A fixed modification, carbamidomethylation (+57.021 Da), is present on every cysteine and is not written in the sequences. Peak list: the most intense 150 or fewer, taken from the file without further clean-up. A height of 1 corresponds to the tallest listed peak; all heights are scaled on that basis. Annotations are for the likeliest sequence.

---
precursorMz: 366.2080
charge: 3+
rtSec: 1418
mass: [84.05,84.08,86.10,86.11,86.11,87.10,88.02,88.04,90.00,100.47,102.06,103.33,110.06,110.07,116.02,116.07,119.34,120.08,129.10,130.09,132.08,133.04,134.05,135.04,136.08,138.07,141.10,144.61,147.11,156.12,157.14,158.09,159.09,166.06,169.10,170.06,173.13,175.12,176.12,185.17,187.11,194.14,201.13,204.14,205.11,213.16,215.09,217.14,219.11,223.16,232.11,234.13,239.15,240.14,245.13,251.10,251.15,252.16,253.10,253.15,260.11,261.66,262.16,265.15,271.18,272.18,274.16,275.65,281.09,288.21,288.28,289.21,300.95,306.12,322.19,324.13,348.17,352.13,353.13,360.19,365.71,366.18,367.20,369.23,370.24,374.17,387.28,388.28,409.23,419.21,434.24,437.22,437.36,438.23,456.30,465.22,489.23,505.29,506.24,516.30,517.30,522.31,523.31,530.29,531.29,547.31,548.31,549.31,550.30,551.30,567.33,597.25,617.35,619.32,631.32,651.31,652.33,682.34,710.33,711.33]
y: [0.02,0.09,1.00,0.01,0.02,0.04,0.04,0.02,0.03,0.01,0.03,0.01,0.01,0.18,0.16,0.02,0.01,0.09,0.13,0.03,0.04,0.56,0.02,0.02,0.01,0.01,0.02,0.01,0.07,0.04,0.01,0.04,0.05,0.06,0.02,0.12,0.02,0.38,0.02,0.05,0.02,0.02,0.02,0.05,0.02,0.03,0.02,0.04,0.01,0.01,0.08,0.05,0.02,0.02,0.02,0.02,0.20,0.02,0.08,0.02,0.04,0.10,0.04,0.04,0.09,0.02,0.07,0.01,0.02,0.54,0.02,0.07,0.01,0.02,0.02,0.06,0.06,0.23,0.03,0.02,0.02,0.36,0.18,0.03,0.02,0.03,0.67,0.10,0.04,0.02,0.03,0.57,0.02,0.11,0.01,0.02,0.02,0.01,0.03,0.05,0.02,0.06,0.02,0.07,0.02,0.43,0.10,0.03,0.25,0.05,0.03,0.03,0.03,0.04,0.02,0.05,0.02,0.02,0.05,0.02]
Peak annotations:
175.12	y1
288.21	y2
144.61	y2++
387.28	y3
194.14	y3++
547.31	y4
274.16	y4++
251.15	b2
437.22	b4
219.11	b4++
550.30	b5
275.65	b5++
710.33	b6
158.09	y1-NH3
271.18	y2-NH3
530.29	y4-NH3
348.17	b3-H2O
223.16	a2
409.23	a4
522.31	a5
185.17	internal VI-CO
213.16	internal VI
232.11	internal CV-CO
253.10	internal HD
260.11	internal CV
86.10	imm(L/I)
88.04	imm(D)
110.07	imm(H)
133.04	imm(C(cam))
87.10	imm(L/I) isotope
134.05	imm(C(cam)) isotope
176.12	y1 isotope
252.16	b2 isotope
272.18	y2-NH3 isotope
289.21	y2 isotope
388.28	y3 isotope
438.23	b4 isotope
523.31	a5 isotope
531.29	y4-NH3 isotope
548.31	y4 isotope
549.31	y4 2nd isotope
551.30	b5 isotope
Peptide call: LHDALCVIR
Match probability: 0.50
Not ruled out: IHDALCVIR 0.50
These differ only by I and L, which have the same mass.
Observed mass: 1095.602 Da

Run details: Taxonomy: Homo sapiens. Sample details: strain: HK-2; material: cells; treatment: sodium oxalate. The protein sample was treated with trypsin for digestion. Instrument: Q Exactive; fragmentation: HCD.